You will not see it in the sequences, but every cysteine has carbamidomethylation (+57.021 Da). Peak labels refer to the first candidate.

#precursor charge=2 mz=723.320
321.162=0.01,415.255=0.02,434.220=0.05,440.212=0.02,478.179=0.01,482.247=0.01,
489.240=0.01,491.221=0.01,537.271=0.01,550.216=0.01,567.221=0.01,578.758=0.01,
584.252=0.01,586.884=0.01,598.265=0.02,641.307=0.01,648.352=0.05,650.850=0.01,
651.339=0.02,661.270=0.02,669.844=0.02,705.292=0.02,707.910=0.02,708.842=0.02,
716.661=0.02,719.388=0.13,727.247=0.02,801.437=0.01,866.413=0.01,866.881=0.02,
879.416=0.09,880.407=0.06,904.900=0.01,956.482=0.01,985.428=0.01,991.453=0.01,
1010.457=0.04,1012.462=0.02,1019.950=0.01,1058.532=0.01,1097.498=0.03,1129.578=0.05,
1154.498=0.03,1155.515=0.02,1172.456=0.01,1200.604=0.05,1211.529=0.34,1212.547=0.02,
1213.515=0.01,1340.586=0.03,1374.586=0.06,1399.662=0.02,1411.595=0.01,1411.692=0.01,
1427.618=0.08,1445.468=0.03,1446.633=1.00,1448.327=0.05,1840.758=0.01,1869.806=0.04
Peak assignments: y3 at 434.22, y6^2 at 440.21, b6 at 567.22, y4 at 648.35, y5 at 719.39, b7 at 727.25, y6 at 879.42, y7 at 1010.46, y8 at 1097.50, y9 at 1154.50, b10 at 1172.46, y10 at 1211.53, y11 at 1374.59
Sequence: AYGGSMCAK[hydroxyisobutyryl]CVR
Certainty: fairly confident
Mods: hydroxyisobutyrylation on K9; Calculated mass: 1444.6261 Da; Share of listed intensity explained: 31%; Bonds covered: 10 of 11; Protein match: Large ribosomal subunit protein eL34 (Rpl34, Q9D1R9); Precursor neutral mass: 1444.625 Da

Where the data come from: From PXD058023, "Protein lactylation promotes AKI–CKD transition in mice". organism=Mus musculus. Recorded for this sample: material: kidney. Protein cleavage by trypsin. Spectrometer: timsTOF Pro. The software merged each recognised isotope cluster into one peak at charge 1.